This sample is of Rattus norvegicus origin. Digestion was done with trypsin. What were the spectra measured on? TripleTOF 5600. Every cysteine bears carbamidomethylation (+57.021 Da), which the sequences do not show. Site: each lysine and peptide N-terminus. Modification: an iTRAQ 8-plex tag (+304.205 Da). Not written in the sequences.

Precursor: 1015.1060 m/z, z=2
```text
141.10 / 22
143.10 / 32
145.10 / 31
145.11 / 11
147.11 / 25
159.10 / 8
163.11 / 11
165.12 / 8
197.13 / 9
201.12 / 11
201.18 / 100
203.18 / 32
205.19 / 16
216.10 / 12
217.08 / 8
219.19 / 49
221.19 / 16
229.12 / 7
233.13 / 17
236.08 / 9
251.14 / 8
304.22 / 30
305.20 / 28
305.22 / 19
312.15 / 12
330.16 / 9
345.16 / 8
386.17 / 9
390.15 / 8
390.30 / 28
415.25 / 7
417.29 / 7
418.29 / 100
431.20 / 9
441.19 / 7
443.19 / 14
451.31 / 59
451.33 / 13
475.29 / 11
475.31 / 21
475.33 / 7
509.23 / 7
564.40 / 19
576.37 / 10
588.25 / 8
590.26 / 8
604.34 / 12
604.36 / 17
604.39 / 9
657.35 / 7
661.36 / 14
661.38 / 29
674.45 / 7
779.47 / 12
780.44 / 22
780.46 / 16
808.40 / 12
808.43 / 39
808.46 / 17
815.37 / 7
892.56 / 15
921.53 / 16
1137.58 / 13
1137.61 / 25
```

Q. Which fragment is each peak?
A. 564.40 [y2], 892.56 [y5], 475.31 [b2], 604.36 [b3], 661.38 [b4], 808.46 [b5], 921.53 [b6], 1137.61 [b8], 674.45 [y3-H2O], 390.30 [a1], 576.37 [a3]

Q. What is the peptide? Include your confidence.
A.
* IGEGFLTDLSQLK: 0.99

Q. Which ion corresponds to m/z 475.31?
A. The peak at m/z 475.31 is b2: the first 2 residues (IG), charge 1+.